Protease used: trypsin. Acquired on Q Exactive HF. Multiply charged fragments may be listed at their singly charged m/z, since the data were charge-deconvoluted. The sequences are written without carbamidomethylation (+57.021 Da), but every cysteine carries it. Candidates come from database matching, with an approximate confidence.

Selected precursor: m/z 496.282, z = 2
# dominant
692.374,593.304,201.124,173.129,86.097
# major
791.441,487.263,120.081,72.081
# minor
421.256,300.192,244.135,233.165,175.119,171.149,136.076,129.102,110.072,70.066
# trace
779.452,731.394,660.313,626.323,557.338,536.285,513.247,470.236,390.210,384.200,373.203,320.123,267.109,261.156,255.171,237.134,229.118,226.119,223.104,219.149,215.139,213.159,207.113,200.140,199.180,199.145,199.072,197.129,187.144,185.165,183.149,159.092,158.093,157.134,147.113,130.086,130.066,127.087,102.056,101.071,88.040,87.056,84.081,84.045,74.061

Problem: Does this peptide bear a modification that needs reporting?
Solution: No, none.

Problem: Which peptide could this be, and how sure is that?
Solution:
1. SLVVGDFVR 99%

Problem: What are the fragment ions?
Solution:
imm V	72.081
imm L/I	86.097
imm D	88.040
imm F	120.081
y1-NH3	158.093
int(VV-CO)	171.149
a2	173.129
y1	175.119
int(LV-CO)	185.165
int(VV)	199.145
b2	201.124
int(LV)	213.159
b3	300.192
int(GDF)	320.123
y3	421.256
y4	536.285
y5	593.304
y6	692.374
y7	791.441